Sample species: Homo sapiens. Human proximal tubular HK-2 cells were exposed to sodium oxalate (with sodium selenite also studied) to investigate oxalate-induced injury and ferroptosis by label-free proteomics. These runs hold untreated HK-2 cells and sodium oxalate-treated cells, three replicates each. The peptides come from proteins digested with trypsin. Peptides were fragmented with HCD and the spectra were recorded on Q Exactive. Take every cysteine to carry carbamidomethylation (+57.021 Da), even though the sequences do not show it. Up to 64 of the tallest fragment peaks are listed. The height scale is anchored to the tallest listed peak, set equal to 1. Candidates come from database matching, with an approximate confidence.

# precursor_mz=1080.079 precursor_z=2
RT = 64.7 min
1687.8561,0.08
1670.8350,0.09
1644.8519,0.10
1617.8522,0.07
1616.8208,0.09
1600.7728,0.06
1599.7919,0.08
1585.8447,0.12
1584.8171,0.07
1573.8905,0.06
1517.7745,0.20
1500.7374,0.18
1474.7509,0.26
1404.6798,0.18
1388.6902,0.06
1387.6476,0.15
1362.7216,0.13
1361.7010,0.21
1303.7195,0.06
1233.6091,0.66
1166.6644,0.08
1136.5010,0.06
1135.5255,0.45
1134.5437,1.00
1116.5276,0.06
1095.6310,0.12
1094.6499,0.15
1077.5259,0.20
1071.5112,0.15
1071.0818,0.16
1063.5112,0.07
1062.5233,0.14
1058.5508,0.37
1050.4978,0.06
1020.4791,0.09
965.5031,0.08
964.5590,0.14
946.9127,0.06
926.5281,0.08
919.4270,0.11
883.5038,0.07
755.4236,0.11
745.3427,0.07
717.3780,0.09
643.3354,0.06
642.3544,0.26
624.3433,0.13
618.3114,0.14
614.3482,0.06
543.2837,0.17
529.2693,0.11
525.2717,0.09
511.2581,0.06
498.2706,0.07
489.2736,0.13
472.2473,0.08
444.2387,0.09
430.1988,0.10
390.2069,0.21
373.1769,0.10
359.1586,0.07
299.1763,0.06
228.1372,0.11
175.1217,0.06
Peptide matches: {"LSDGVAVLK[Carbamyl]VGGTSDVEVNEK": "probable, 90%"}
Calculated mass: 2158.1117 Da
Explained intensity: 52%
Assignments: 359.1586 = SDGV internal, 373.1769 = b4, 472.2473 = b5, 489.2736 = y4, 525.2717 = b6-H2O, 543.2837 = b6, 614.3482 = a7, 618.3114 = y5, 624.3433 = b7-H2O, 642.3544 = b7, 717.3780 = y6, 755.4236 = b8, 919.4270 = y8, 926.5281 = b9, 1020.4791 = y9, 1077.5259 = y10, 1116.5276 = y11-H2O, 1134.5437 = y11, 1233.6091 = y12, 1387.6476 = y13-NH3, 1404.6798 = y13, 1500.7374 = y14-NH3, 1517.7745 = y14, 1599.7919 = y15-NH3, 1616.8208 = y15, 1670.8350 = b17, 1687.8561 = y16